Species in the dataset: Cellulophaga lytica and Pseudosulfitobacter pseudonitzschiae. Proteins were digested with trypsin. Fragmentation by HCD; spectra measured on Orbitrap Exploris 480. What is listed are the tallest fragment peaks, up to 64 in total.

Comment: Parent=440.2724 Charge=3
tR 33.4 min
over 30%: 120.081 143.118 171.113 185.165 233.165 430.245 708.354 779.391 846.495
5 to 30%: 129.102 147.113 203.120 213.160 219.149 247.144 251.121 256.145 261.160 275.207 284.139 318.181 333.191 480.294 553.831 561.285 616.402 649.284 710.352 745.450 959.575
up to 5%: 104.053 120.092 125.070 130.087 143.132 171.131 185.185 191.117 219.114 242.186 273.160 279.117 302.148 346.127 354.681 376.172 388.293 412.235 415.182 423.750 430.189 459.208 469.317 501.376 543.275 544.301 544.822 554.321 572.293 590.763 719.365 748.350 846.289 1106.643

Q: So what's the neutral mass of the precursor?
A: 1317.795 Da, where the mass equals 3 times (m/z − 1.00728).

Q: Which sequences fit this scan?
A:
1. IVFITEDILKK (0.99)

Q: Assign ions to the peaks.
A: 846.495 (y7), 120.081 (immonium F), 185.165 (a2), 959.575 (y8), 213.160 (b2), 745.450 (y6), 147.113 (y1), 129.102 (y1-18), 553.831 (y9^2+), 616.402 (y5), 275.207 (y2), 480.294 (y8^2+), 459.208 (int(ITED)), 388.293 (y3), 423.750 (y7^2+), 346.127 (int(TED)), 501.376 (y4), 130.087 (y1-17), 1106.643 (y9), 544.822 (y9-18^2+)
Likely co-fragmented peptide: VAFMPWK/2 at m/z 439.74, with 171.113 (b2), 318.181 (b3), 333.191 (y2), 430.245 (y3), 561.285 (y4), 708.354 (y5), 779.391 (y6)